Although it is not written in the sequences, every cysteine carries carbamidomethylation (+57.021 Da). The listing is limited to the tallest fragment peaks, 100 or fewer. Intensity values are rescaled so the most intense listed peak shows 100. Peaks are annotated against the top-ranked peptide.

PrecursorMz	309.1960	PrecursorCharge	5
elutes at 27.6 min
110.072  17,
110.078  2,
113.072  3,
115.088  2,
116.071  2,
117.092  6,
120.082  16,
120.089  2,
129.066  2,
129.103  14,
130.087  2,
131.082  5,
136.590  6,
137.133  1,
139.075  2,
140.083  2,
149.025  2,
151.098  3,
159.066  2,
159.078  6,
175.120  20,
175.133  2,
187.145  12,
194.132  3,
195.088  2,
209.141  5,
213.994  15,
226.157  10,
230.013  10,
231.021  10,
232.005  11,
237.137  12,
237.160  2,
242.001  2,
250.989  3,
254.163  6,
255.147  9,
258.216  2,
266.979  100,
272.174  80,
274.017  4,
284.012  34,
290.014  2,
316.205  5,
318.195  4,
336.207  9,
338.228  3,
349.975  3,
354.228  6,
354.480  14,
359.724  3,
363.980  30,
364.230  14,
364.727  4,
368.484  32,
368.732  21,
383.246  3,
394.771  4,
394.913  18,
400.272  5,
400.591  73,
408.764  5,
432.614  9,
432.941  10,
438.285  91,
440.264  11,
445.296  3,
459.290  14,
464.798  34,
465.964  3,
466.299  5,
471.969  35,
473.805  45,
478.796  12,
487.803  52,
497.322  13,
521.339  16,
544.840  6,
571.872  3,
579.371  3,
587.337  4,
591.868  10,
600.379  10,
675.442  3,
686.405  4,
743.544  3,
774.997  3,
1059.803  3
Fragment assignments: y11^3+ = 438.285 | y2 = 272.174 | y10^3+ = 400.591 | y8^2+ = 473.805 | y12^3+ = 471.969 | y1 = 175.120 | y4 = 497.322 | y10-NH3^2+ = 591.868 | y10^2+ = 600.379 | y2-NH3 = 255.147 | y2^2+ = 136.590 | y2-H2O = 254.163 | y8^3+ = 316.205 | y3 = 400.272 | y3-NH3 = 383.246 | y5-NH3 = 579.371 | b2 = 129.066
Top hit: AGTLPRPRPVPKPR
Reliability: 99%
Alternatives: none close
Formula: C69H120N24O16
Error: +7.9 ppm
Intensity explained: 37%
Backbone bonds with an ion: 8 of 13
Protein: Rho GTPase-activating protein 17 (ARHGAP17, Q68EM7)
Position in protein: 791-804
Protein's organism: Homo sapiens
Residues whose order the peaks leave open: A1-G2, P5-R6, P7-V10

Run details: The biological source of the sample is Homo sapiens. Peptides were fragmented with HCD.